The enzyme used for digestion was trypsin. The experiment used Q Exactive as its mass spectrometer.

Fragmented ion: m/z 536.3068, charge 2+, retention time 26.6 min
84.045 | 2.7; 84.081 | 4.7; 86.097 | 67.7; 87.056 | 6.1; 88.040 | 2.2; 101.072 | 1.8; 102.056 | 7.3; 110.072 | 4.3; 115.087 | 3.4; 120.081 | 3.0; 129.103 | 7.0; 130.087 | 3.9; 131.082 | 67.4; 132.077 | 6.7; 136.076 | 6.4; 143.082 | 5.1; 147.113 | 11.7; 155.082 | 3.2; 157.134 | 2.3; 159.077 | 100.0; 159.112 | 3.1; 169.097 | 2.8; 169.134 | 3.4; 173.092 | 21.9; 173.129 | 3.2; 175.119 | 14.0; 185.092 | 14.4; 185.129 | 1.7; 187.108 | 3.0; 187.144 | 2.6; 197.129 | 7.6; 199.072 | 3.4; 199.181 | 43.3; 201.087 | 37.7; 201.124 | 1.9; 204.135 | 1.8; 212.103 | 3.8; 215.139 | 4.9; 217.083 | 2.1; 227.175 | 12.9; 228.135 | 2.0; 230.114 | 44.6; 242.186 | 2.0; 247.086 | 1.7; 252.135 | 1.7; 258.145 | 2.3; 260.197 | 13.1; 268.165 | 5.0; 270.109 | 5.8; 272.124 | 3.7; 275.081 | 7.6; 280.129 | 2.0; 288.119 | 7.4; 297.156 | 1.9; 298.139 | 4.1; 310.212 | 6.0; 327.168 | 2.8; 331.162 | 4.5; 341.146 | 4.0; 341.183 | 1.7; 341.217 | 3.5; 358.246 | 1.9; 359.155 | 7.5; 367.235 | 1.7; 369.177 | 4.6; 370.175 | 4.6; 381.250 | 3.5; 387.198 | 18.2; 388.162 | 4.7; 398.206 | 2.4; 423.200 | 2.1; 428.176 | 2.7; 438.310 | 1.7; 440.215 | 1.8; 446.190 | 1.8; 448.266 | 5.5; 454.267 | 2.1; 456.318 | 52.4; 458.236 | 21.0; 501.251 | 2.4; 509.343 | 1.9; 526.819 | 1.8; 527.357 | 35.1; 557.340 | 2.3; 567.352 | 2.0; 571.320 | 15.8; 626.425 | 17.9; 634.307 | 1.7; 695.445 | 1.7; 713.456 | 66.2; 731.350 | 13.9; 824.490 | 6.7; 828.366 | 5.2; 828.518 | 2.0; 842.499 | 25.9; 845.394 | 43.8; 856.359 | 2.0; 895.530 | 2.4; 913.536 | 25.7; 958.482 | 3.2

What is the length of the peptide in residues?
Length: 11 residues.

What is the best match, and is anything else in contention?
SAAESVAPVLK (near certain)

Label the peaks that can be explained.
Imm-E-H2O 84.045
Imm-K-NH3 84.081
Imm-L/I 86.097
Imm-E 102.056
internal AA-CO 115.087
y1-H2O 129.103
y1-NH3 130.087
a2 131.082
internal AA 143.082
y1 147.113
b2 159.077
internal SV-CO 159.112
internal AP 169.097
internal PV-CO 169.134
internal AE-CO 173.092
internal SV 187.108
internal PV 197.129
internal ES-H2O 199.072
internal AE 201.087
b3-H2O 212.103
internal ES 217.083
b3 230.114
y2-H2O 242.186
internal SVA 258.145
y2 260.197
internal VAP 268.165
internal AES-H2O 270.109
internal AAE 272.124
internal AES 288.119
internal PVL 310.212
a4 331.162
b4-H2O 341.146
b4 359.155
internal VAPV 367.235
internal APVL 381.250
b5-H2O 428.176
y4-H2O 438.310
b5 446.190
y9-H2O++ 448.266
y4 456.318
y5 527.357
y6 626.425
y7-H2O 695.445
y7 713.456
y8-H2O 824.490
y8 842.499
y9-H2O 895.530
y9 913.536

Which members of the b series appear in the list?
b2, b3, b4 and b5.